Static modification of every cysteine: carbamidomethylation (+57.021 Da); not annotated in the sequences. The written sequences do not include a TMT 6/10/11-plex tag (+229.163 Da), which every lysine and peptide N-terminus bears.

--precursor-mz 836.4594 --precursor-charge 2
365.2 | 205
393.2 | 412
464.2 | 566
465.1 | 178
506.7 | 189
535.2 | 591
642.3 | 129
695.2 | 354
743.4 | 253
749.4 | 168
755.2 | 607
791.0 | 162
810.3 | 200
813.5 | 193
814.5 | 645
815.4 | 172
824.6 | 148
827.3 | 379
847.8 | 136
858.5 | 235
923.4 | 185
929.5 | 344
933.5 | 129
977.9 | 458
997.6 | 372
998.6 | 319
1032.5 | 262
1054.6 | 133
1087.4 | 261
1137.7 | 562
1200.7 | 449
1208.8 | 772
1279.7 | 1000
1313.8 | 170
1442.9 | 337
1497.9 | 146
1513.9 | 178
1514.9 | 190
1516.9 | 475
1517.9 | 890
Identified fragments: [(642.3, "y6"), (743.4, "y7"), (814.5, "y8"), (977.9, "y9"), (1137.7, "y10"), (1208.8, "y11"), (1279.7, "y12"), (393.2, "b1"), (464.2, "b2"), (535.2, "b3"), (695.2, "b4"), (858.5, "b5"), (929.5, "b6"), (1087.4, "b8"), (1200.7, "b9"), (1313.8, "b10"), (1497.9, "b12"), (365.2, "a1"), (827.3, "precursor-18^2+"), (465.1, "b2 M+1"), (815.4, "y8 M+1")]
Peptide matches:
1) YAACYATGLLLAR, very high
Theoretical neutral mass: 1670.9017 Da; Precursor mass error: +1.5 ppm; Explained intensity: 61%; Cleavages seen: 11 of 12; Taxon: Paratrimastix pyriformis; Residues whose order the peaks leave open: L11-A12

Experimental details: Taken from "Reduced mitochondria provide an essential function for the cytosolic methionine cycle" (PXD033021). Material from Paratrimastix pyriformis was analysed. The protease used was trypsin. Fragmentation: CID; instrument: Orbitrap Fusion. Expect fragment mass errors of up to 0.5 m/z.